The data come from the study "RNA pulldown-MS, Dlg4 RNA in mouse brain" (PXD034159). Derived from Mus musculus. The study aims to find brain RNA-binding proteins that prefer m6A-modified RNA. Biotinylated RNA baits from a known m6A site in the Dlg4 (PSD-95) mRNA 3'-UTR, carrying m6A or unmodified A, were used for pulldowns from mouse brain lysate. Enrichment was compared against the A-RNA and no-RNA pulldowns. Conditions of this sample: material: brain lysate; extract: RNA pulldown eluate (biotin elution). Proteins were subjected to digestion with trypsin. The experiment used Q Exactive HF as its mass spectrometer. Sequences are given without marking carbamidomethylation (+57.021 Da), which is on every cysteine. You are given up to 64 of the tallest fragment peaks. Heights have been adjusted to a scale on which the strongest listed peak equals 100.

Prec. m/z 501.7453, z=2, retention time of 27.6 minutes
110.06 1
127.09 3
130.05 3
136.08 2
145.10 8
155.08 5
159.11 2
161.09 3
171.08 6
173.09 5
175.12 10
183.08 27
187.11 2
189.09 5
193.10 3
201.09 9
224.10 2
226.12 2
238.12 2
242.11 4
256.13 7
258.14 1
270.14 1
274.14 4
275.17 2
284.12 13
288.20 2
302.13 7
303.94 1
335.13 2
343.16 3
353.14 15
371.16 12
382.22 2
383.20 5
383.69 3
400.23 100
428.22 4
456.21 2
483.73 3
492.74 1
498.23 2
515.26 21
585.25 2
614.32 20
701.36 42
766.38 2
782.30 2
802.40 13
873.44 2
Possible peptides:
1. (+42.01)-SATSVDPQR: 99%
Modified residues: acetylation on the N-terminus; Calculated mass: 1001.4778 Da; Mass error: -1.7 ppm; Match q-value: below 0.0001; Species: Mus musculus; Order not fixed by the main ion series: P7-Q8
Matched peaks:
| m/z | ion |
|---|---|
| 175.12 | y1 |
| 400.23 | y3 |
| 515.26 | y4 |
| 614.32 | y5 |
| 701.36 | y6 |
| 802.40 | y7 |
| 873.44 | y8 |
| 130.05 | b1 |
| 201.09 | b2 |
| 302.13 | b3 |
| 382.22 | y3-H2O |
| 383.20 | y3-NH3 |
| 498.23 | y4-NH3 |
| 428.22 | y8-H2O(2+) |
| 183.08 | b2-H2O |
| 284.12 | b3-H2O |
| 371.16 | b4-H2O |
| 585.25 | b6-H2O |
| 173.09 | a2 |
| 274.14 | a3 |
| 492.74 | parent-H2O(2+) |
| 159.11 | int. SV-CO |
| 161.09 | int. TS-CO |
| 171.08 | int. TS-H2O |
| 187.11 | int. SV |
| 189.09 | int. TS |
| 226.12 | int. PQ |